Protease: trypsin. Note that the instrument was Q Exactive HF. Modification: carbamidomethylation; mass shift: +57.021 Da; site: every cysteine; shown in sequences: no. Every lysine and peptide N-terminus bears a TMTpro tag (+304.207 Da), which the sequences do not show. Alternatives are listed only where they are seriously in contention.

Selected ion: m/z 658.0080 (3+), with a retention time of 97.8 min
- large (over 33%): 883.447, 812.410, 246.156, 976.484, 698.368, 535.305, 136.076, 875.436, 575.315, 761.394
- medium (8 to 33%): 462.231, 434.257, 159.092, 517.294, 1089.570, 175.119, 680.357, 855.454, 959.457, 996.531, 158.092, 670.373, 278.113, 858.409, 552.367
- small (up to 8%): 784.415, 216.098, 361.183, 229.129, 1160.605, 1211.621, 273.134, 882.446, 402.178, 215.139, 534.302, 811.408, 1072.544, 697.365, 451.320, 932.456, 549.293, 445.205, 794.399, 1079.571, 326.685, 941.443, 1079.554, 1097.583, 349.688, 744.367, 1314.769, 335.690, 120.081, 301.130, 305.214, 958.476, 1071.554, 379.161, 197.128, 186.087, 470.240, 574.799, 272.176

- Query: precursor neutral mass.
  The calculation (m/z − 1.00728) × 3 returns 1971.002 Da.

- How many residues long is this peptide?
  Length: 14 residues.

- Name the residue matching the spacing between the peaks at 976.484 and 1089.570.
  Gap 113.086: leucine or isoleucine (L/I), residue mass 113.084.

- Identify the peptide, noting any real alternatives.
  ETYNALTNWLTDAR [very high]

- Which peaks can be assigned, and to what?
  m/z 136.08: Y immonium
m/z 158.09: y1-NH3
m/z 159.09: W immonium
m/z 175.12: y1
m/z 186.09: internal-NA
m/z 197.13: internal-LT-H2O
m/z 215.14: internal-LT
m/z 216.10: internal-TN
m/z 229.13: y2-NH3
m/z 246.16: y2
m/z 273.13: internal-NW-CO
m/z 278.11: internal-YN
m/z 301.13: internal-NW
m/z 305.21: tag ion
m/z 361.18: y3
m/z 379.16: internal-TYN
m/z 402.18: internal-TNW
m/z 434.26: b1
m/z 445.21: y4-NH3
m/z 462.23: y4
m/z 517.29: b2-H2O
m/z 535.31: b2
m/z 575.32: y5
m/z 670.37: a3
m/z 680.36: b3-H2O
m/z 698.37: b3
m/z 744.37: y6-NH3
m/z 761.39: y6
m/z 784.42: a4
m/z 794.40: b4-H2O
m/z 812.41: b4
m/z 855.45: a5
m/z 858.41: y7-NH3
m/z 875.44: y7
m/z 883.45: b5
m/z 958.48: y8-H2O
m/z 959.46: y8-NH3
m/z 976.48: y8
m/z 996.53: b6
m/z 1071.55: y9-H2O
m/z 1072.54: y9-NH3
m/z 1079.57: b7-H2O
m/z 1089.57: y9
m/z 1097.58: b7
m/z 1160.61: y10
m/z 1211.62: b8

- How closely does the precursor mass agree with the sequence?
  The calculated m/z is 658.0080, so the error is 0.0 ppm.